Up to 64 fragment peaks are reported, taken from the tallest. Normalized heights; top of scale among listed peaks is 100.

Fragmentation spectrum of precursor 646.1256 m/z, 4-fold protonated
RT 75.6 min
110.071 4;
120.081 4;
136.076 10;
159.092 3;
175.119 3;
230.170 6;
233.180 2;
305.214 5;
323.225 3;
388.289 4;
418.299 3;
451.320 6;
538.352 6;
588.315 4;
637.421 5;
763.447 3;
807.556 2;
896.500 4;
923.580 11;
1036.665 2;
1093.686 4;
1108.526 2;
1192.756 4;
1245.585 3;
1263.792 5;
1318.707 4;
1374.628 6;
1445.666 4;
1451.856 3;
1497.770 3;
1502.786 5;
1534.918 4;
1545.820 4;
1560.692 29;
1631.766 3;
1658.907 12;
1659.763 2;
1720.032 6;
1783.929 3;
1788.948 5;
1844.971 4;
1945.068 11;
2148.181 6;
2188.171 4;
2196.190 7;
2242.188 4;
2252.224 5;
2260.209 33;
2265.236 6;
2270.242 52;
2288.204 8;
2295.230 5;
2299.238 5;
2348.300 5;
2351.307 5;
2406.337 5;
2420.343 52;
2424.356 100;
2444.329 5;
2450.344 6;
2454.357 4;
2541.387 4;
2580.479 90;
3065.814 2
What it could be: {"[TMTpro]-K[TMTpro]ADIGVAMGIVGSDVSK[TMTpro], carrying a sodium ion in place of a proton (+21.982 Da) at an undetermined site": "40%"}
Assignments:
110.071 4 "?";
120.081 4 "?";
136.076 10 "?";
159.092 3 "?";
175.119 3 "?";
230.170 6 "?";
233.180 2 "?";
305.214 5 "whole tag";
323.225 3 "?";
388.289 4 "?";
418.299 3 "?";
451.320 6 "y1";
538.352 6 "y2";
588.315 4 "?";
637.421 5 "y3";
763.447 3 "?";
807.556 2 "?";
896.500 4 "?";
923.580 11 "b3";
1036.665 2 "b4";
1093.686 4 "b5";
1108.526 2 "?";
1192.756 4 "b6";
1245.585 3 "?";
1263.792 5 "b7";
1318.707 4 "y10";
1374.628 6 "?";
1445.666 4 "?";
1451.856 3 "b9";
1497.770 3 "?";
1502.786 5 "?";
1534.918 4 "?";
1545.820 4 "y13";
1560.692 29 "?";
1631.766 3 "?";
1658.907 12 "y14";
1659.763 2 "?";
1720.032 6 "?";
1783.929 3 "?";
1788.948 5 "?";
1844.971 4 "y16";
1945.068 11 "b14";
2148.181 6 "?";
2188.171 4 "?";
2196.190 7 "?";
2242.188 4 "?";
2252.224 5 "?";
2260.209 33 "?";
2265.236 6 "?";
2270.242 52 "?";
2288.204 8 "?";
2295.230 5 "?";
2299.238 5 "?";
2348.300 5 "?";
2351.307 5 "?";
2406.337 5 "?";
2420.343 52 "?";
2424.356 100 "?";
2444.329 5 "?";
2450.344 6 "?";
2454.357 4 "?";
2541.387 4 "?";
2580.479 90 "?";
3065.814 2 "?"

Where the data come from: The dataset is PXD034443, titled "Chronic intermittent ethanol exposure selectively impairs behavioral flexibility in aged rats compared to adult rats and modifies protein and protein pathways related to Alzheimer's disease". Organism: Rattus norvegicus. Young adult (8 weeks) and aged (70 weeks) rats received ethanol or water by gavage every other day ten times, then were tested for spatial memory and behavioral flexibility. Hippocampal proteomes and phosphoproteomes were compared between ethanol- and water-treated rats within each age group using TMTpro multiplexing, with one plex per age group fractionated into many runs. Sample details: material: hippocampus; time: young adult (8 weeks old at start); tmt mix: ethanol gavage and water gavage rats; fraction: 13. The proteins were cleaved with trypsin. Instrument | Q Exactive HF.